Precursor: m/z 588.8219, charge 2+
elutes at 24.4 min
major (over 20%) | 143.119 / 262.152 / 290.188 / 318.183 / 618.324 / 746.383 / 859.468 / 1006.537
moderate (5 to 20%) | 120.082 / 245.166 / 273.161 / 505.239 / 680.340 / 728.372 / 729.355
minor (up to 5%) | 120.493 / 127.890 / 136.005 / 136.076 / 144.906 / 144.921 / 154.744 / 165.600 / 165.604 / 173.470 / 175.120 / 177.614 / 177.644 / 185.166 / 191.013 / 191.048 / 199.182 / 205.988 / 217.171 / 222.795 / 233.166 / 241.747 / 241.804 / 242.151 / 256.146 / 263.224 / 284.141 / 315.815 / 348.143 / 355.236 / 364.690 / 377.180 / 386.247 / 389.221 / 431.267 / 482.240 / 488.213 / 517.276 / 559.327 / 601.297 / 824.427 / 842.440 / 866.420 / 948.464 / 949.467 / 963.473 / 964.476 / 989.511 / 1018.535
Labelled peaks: 175.120: y1 +R, 262.152: y2 +S, 377.180: y3 +D, 505.239: y4 +Q, 618.324: y5 +L, 746.383: y6 +Q, 859.468: y7 +I, 1006.537: y8 +F, 318.183: b2 +[Carbamidomethyl]-IF, 431.267: b3 +I, 559.327: b4 +Q, 488.213: y4-NH3, 601.297: y5-NH3, 728.372: y6-H2O, 729.355: y6-NH3, 364.690: y6-H2O 2+, 842.440: y7-NH3, 989.511: y8-NH3, 143.119: a1, 290.188: a2, 242.151: int(IQ), 355.236: int(IQL), 389.221: int(FIQ), 120.082: imm F
Plausible peptides: {"[Carbamidomethyl]-IFIQLQDSR": "very likely"}
Precursor mass error: -0.5 ppm
Share of listed intensity explained: 84%
Bond coverage: 8 of 8
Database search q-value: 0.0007
Observed mass: 1175.629 Da
Order not fixed by the main ion series: none

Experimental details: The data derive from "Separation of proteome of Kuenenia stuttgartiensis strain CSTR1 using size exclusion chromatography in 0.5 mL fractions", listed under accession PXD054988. Material from Candidatus Kuenenia stuttgartensis was analysed. French press lysis, SEC (Superdex 200, 100 mM ammonium bicarbonate), GAPDH internal standard, DTT/IAA, trypsin digestion, C18 desalting, nano-LC-MS/MS on Orbitrap Fusion, 60 min gradient. Enzyme: trypsin. These are HCD spectra acquired on Orbitrap Fusion.